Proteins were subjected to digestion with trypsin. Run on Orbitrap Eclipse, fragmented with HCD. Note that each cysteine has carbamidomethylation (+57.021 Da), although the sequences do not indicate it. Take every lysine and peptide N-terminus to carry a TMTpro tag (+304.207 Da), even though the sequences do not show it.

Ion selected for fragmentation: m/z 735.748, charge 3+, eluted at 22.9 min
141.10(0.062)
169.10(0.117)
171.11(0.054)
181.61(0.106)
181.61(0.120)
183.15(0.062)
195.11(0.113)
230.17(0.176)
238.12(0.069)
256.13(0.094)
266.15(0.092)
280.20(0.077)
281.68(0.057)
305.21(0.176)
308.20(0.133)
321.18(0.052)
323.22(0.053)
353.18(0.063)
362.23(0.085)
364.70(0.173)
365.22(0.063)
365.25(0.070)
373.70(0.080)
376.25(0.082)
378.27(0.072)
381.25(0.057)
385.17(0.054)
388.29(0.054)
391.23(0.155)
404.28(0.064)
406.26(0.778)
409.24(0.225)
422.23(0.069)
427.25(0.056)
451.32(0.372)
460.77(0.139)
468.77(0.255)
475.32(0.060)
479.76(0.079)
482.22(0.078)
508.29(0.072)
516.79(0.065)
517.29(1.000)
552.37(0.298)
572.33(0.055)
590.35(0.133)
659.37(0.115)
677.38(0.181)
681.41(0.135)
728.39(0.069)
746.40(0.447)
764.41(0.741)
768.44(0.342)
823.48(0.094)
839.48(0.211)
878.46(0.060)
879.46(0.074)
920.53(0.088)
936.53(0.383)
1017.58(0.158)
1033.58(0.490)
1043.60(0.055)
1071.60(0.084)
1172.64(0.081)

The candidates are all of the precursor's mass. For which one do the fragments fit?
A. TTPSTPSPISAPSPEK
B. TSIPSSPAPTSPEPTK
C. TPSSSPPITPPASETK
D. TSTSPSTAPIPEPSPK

TPSSSPPITPPASETK, candidate C.

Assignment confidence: 99%
Peaks accounted for: internal PA-CO 141.10 | internal PA 169.10 | internal PP 195.11 | internal PAS-H2O 238.12 | internal PAS 256.13 | internal PPA 266.15 | tag ion 305.21 | internal PPI 308.20 | internal PPAS 353.18 | a1 378.27 | internal PASE 385.17 | b1 406.26 | internal PPIT 409.24 | y1 451.32 | y6²⁺ 468.77 | a2 475.32 | internal PPASE 482.22 | y7-H2O²⁺ 508.29 | y7²⁺ 517.29 | y2 552.37 | b3-H2O 572.33 | b3 590.35 | b4-H2O 659.37 | b4 677.38 | y3 681.41 | b5-H2O 746.40 | b5 764.41 | y4 768.44 | y5 839.48 | y6 936.53 | y7 1033.58 | a8 1043.60 | b8 1071.60 | b9 1172.64